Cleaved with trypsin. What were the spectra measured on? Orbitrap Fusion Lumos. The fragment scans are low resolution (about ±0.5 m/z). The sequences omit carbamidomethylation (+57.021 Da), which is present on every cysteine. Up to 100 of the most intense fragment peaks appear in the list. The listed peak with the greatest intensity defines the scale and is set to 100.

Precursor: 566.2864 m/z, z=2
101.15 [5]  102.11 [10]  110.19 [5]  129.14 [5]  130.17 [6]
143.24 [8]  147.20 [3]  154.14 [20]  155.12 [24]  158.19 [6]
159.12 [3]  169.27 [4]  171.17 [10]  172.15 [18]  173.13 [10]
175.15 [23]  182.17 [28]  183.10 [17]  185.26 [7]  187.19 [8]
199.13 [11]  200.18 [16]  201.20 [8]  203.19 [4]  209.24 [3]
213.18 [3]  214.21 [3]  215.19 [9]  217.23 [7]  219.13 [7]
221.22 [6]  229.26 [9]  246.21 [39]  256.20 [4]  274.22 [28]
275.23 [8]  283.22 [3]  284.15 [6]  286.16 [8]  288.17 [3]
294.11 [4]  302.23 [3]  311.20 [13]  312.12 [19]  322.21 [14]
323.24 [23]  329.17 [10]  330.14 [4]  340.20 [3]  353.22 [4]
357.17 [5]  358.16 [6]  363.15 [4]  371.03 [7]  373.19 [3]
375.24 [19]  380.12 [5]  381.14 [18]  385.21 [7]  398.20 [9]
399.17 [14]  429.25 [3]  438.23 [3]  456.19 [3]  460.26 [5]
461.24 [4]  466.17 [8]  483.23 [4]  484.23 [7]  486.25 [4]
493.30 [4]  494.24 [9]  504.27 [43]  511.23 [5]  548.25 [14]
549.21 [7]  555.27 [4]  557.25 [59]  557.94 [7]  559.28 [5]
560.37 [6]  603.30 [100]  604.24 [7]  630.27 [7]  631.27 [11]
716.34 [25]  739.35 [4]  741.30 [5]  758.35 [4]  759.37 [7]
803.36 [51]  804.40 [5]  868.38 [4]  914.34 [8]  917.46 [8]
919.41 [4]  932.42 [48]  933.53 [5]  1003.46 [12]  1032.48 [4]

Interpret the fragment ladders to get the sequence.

The precursor ion (m/z 566.2864, charge 2+) has a neutral mass of 1130.558 Da.

y series, read from the C-terminus, beginning at water plus a proton (19.018):
y1 175.15: +156.13 = R
y2 246.21: +71.06 = A
y3 375.24: +129.03 = E
y4 504.27: +129.03 = E
y5 603.30: +99.03 = V
y6 716.34: +113.04 = L/I
y7 803.36: +87.02 = S
y8 932.42: +129.06 = E
y9 1003.46: +71.04 = A
From the last y ion up to MH+: 128.11 = K/Q

Reading the b ions from the N-terminus, with a proton (1.007) as the start:
b2 200.18: +199.17 = possibly A + K/Q (order not shown)
b3 329.17: +128.99 = E

So the match is QAESIVEEAR, and its mass works out to 1130.557 Da. The steps do not tell L from I or K from Q, so the letters chosen there are not shown by the ladders.

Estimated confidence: 99%
Ions assigned: 603.30 is y5; 557.25 is p-H2O²⁺; 803.36 is y7; 932.42 is y8; 504.27 is y4; 246.21 is y2; 182.17 is b2-H2O; 716.34 is y6; 175.15 is y1; 375.24 is y3; 312.12 is b3-NH3; 172.15 is a2; 200.18 is b2; 399.17 is b4-NH3; 311.20 is b3-H2O; 1003.46 is y9; 329.17 is b3; 398.20 is b4-H2O; 604.24 is y5 13C; 358.16 is y3-NH3; 158.19 is y1-NH3; 933.53 is y8 13C; 101.15 is a1; 511.23 is b5-H2O; 804.40 is y7 13C; 357.17 is y3-H2O; 868.38 is b8-H2O; 486.25 is y4-H2O; 739.35 is b7-H2O